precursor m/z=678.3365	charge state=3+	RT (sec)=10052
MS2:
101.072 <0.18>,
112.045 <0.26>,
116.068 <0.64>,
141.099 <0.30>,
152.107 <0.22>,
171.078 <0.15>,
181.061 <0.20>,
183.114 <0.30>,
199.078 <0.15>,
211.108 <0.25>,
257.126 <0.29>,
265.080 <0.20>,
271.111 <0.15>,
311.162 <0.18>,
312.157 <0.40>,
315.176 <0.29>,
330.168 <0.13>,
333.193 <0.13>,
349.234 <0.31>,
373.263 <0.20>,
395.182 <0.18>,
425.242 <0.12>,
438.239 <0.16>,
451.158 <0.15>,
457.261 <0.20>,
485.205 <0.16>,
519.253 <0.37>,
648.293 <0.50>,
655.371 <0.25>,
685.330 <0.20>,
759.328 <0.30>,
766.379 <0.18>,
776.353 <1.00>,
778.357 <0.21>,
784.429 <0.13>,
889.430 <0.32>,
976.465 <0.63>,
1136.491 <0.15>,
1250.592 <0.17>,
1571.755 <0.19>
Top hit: [Acetyl]-SVTLQNVLC[Carbamidomethyl]SLQEEQSR
Match probability: 0.99
Calculated monoisotopic mass: 2031.9895 Da | Source protein: Interferon-induced 35 kDa protein-like (Ifi35, G3HM02) | Location: 2-18 | Taxon: Cricetulus griseus | Measured neutral mass: 2031.988 Da | Residues whose order the peaks leave open: S1-T3, L4-V7, E14-R17
Interpreted peaks: immonium Q 101.072; b2-H2O 211.108; b3-H2O 312.157; b3 330.168; b4-H2O 425.242; y4 519.253; y5 648.293; y6-NH3 759.328; y6 776.353; b7 784.429; y7 889.430; y8 976.465; y9 1136.491

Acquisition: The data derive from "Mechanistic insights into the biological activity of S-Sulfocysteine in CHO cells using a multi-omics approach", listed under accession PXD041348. The material is from Cricetulus griseus. The sample: run type: fraction series; strain: CHO-K1 GS; material: cells; extract: tryptic peptides, high pH reversed-phase fraction; fraction: fraction 2. Digestion enzyme: trypsin. Acquired on timsTOF Pro.